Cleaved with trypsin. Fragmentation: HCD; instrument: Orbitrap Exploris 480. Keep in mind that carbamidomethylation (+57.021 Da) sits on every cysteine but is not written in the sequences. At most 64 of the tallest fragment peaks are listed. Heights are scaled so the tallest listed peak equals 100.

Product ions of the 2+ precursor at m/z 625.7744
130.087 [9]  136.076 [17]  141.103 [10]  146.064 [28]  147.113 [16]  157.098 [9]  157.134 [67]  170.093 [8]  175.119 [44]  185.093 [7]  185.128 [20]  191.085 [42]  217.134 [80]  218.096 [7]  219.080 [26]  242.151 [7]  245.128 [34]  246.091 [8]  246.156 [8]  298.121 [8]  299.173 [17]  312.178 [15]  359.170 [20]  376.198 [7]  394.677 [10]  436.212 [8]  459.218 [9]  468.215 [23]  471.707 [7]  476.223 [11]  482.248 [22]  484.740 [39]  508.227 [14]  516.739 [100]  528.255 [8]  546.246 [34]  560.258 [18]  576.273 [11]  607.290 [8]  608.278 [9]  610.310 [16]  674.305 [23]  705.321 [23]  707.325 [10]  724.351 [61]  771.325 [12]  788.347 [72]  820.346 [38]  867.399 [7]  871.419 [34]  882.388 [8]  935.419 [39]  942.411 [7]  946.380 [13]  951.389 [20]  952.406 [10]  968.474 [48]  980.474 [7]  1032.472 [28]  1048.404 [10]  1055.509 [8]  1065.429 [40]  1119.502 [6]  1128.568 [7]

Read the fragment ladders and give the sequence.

The precursor at m/z 625.7744 with charge 2+ has a neutral mass of 1249.534 Da.

y series, C-terminal end first, starting from the mass of water plus a proton (19.018):
y1 175.119: +156.101 = R
y2 312.178: +137.059 = H
y3 459.218: +147.040 = M(+15.99)
y4 546.246: +87.028 = S
y5 674.305: +128.059 = Q
y6 788.347: +114.042 = N
y7 935.419: +147.072 = F
y8 1032.472: +97.053 = P
y9 1119.502: +87.030 = S
Last y ion to whole peptide (MH+): 131.04 = M

The peptide MSPFNQSM(+15.99)HR is the match, with a theoretical mass of 1249.533 Da.

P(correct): 0.99
Explained peaks:
ion	m/z
y(1)	175.119
y(2)	312.178
y(3)	459.218
y(4)	546.246
y(5)	674.305
y(6)	788.347
y(6)^2	394.677
y(7)	935.419
y(7)^2	468.215
y(8)	1032.472
y(8)^2	516.739
y(9)	1119.502
y(9)^2	560.258
b(2)	219.080
y(4)-CH4SO	482.248
y(5)-CH4SO	610.310
y(6)-CH4SO	724.351
y(6)-NH3	771.325
y(7)-CH4SO	871.419
y(7)-CH4SO^2	436.212
y(8)-CH4SO	968.474
y(8)-CH4SO^2	484.740
y(8)-NH3^2	508.227
y(9)-CH4SO	1055.509
y(9)-CH4SO^2	528.255
b(3)-H2O	298.121
a(2)	191.085
PFN internal	359.170